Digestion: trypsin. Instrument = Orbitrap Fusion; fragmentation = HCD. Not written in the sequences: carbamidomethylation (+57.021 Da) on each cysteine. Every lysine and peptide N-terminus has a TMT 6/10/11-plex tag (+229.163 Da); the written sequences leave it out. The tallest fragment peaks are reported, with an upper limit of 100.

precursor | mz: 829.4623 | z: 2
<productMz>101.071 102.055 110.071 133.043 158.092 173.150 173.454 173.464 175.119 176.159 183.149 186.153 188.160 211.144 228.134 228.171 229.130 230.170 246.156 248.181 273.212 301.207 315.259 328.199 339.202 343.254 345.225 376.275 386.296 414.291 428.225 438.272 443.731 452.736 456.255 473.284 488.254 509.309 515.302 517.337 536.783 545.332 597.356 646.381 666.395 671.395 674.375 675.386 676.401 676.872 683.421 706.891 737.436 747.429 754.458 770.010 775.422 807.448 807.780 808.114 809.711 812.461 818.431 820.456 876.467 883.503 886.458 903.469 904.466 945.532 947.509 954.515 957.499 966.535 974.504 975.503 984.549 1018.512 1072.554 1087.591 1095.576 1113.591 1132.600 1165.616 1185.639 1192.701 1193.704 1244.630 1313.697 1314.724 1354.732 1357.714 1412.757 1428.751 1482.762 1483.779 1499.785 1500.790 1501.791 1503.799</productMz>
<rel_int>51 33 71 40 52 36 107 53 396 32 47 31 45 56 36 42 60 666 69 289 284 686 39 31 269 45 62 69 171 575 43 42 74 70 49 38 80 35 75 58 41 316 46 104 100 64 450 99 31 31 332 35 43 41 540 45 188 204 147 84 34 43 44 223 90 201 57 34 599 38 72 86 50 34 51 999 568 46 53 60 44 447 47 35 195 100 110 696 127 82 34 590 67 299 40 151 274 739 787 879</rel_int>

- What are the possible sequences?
  ALMETEAPLQVAR
Assignment confidence: secure

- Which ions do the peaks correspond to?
  - y(1), 175.119
- y(2), 246.156
- y(3), 345.225
- y(4), 473.284
- y(6), 683.421
- y(7), 754.458
- y(8), 883.503
- y(9), 984.549
- y(10), 1113.591
- y(11), 1244.630
- y(12), 1357.714
- b(1), 301.207
- b(2), 414.291
- b(3), 545.332
- b(4), 674.375
- b(5), 775.422
- b(6), 904.466
- b(7), 975.503
- b(8), 1072.554
- b(9), 1185.639
- b(10), 1313.697
- b(11), 1412.757
- y(1)-NH3, 158.092
- y(2)-NH3, 229.130
- y(3)-NH3, 328.199
- y(4)-NH3, 456.255
- y(6)-NH3, 666.395
- y(7)-NH3, 737.436
- y(9)-H2O, 966.535
- y(10)-H2O, 1095.576
- b(6)-H2O, 886.458
- b(7)-H2O, 957.499
- a(1), 273.212
- a(2), 386.296
- a(3), 517.337
- a(4), 646.381
- a(5), 747.429
- a(6), 876.467
- a(7), 947.509
- precursor-H2O++, 820.456
- int(PL-CO), 183.149
- int(PL), 211.144
- int(QV), 228.134
- int(PLQ), 339.202
- int(PLQV), 438.272
- int(PLQVA), 509.309
- Q immonium, 101.071
- E immonium, 102.055
- cleaved tag, 230.170

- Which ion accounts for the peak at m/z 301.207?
  Identity of m/z 301.207: b(1) - the first residue (A), charge 1+.

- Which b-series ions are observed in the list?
  b1, b2, b3, b4, b5, b6, b7, b8, b9, b10 and b11.